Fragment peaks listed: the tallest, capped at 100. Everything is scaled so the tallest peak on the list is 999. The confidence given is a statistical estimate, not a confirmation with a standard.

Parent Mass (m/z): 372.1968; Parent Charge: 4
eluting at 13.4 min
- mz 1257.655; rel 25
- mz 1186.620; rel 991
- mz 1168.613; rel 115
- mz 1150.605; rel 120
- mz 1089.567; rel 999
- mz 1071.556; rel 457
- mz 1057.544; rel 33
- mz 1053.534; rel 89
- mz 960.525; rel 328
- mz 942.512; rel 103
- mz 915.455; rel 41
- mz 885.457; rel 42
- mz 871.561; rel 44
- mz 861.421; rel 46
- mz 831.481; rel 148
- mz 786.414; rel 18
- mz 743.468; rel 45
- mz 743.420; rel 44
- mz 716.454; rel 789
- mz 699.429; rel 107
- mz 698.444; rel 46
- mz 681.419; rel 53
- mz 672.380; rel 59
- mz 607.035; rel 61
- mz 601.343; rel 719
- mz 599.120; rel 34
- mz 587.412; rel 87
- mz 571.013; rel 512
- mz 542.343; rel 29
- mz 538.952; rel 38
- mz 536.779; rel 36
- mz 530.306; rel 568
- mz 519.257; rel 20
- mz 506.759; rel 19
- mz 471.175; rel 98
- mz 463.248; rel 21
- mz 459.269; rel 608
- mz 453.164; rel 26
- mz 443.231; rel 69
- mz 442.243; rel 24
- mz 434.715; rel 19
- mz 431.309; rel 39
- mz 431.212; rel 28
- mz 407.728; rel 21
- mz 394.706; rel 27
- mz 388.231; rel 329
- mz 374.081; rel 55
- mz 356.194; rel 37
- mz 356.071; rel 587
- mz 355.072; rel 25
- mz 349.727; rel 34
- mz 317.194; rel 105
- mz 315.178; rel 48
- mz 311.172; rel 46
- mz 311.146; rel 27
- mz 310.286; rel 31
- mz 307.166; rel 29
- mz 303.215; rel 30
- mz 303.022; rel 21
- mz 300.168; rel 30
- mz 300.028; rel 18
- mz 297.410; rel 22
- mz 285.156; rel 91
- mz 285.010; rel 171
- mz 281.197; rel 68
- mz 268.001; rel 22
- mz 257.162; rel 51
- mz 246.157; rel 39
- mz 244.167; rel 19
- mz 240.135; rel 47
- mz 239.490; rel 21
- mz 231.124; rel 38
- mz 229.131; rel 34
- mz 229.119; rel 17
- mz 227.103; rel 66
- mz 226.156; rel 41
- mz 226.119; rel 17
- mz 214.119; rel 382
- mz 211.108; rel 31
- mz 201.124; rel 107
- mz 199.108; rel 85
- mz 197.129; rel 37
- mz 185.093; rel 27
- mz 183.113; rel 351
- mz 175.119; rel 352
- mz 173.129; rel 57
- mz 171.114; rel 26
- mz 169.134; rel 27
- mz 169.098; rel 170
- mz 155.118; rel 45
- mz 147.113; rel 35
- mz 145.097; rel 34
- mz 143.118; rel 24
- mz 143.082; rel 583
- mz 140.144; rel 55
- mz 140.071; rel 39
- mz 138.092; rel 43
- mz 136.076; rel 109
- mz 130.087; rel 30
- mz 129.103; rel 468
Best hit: EVAPEEDERKKR
Estimated probability: 0.99
Modifications: none; Intensity explained: 38%; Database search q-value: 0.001; Protein: Cyclic AMP-dependent transcription factor ATF-3 (ATF3, P18847); Neutral mass: 1484.758 Da; Order not shown by the fragments: E1-V2
Interpreted peaks: [(175.119, "y1"), (201.124, "a2"), (211.108, "b2-H2O"), (229.119, "b2"), (239.490, "y5^3"), (297.410, "y9^4"), (303.215, "y2"), (349.727, "y5-H2O^2"), (407.728, "y6-NH3^2"), (431.309, "y3"), (471.175, "int PEED"), (536.779, "y8-NH3^2"), (542.343, "int ERKK"), (587.412, "y4"), (698.444, "y5-H2O"), (699.429, "y5-NH3"), (716.454, "y5"), (831.481, "y6"), (942.512, "y7-H2O"), (960.525, "y7"), (1071.556, "y8-H2O"), (1089.567, "y8"), (1168.613, "y9-H2O"), (1186.620, "y9"), (1257.655, "y10")]

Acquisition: The sample was obtained from Homo sapiens. Conditions of this sample: material: lung tumor tissue; clinical group: non-small cell lung carcinoma; extract: MHC class I immunoprecipitation (W6/32), eluted peptides. Was there a digestion step? No, the peptides were measured without protease treatment. The instrument in this experiment was orbitrap.